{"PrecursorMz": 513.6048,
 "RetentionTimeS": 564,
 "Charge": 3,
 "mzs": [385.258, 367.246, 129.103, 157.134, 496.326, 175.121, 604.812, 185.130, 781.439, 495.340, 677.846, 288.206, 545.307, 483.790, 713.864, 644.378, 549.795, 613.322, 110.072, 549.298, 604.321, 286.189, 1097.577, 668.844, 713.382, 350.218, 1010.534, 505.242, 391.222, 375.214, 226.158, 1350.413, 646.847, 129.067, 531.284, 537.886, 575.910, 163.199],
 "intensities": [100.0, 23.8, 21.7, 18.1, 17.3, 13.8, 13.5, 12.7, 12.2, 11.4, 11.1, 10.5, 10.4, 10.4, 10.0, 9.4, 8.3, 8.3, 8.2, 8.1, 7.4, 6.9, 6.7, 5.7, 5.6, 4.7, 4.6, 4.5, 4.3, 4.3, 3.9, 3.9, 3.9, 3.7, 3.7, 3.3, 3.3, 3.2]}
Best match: LAEQSTQHVQEIR (0.99)
Modifications: none | Theoretical neutral mass: 1537.7849 Da | Error: +5.0 ppm | Bonds covered: 9 of 12 | Protein: Methyl-accepting chemotaxis (MCP) signaling domain protein (DEACI_0302, A0A8S0X739) | Location: 275-287 | Species: Acididesulfobacillus acetoxydans | Measured neutral mass: 1537.793 Da
Peaks accounted for:
mz,ion
157.134,a2
175.121,y1
604.812,y10-NH3 2+
185.130,b2
781.439,y6
677.846,y11 2+
288.206,y2
545.307,y4
644.378,y5
549.795,y9 2+ iso1
613.322,y10 2+
110.072,immonium H
549.298,y9 2+
604.321,y10-H2O 2+
1097.577,y9
668.844,y11-H2O 2+
1010.534,y8
391.222,y6 2+

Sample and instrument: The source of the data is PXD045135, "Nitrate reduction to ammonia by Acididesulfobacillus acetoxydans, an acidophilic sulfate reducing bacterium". The sample derives from Acididesulfobacillus acetoxydans. The sample: strain: DSM 29876; material: cells; medium: anoxic basal medium with glycerol and yeast extract; time: mid-exponential phase; treatment: sulfate as electron acceptor (20 mM sulfate). Protease for the digest: trypsin. Mass spectrometer: Orbitrap Exploris 480. Fragmentation method: HCD.